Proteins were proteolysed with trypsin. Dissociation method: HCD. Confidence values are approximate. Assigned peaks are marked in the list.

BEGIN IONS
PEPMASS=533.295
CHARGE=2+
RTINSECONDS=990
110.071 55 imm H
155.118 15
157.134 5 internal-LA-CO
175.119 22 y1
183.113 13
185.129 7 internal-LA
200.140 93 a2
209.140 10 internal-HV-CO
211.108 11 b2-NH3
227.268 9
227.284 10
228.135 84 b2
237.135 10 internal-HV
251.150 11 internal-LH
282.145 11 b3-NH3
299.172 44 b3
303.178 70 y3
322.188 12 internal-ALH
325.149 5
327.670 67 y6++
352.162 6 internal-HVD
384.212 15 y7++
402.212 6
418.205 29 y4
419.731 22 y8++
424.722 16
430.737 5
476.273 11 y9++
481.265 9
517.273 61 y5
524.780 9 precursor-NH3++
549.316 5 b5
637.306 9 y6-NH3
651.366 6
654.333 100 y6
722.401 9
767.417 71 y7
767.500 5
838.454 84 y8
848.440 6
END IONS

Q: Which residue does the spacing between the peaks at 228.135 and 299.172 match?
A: The gap amounts to 71.037; the matching residue is alanine (A) at residue mass 71.037.

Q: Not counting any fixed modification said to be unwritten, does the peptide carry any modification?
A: No.

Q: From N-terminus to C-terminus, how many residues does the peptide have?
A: Peptide length = 10 residues.

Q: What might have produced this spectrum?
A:
  NLALHVDGAR (0.99)

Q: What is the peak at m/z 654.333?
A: m/z 654.333 is labelled y6, which refers to the last 6 residues (HVDGAR), charge 1+.

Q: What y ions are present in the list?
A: y1, y3, y4, y5, y6, y7, y8 and y9.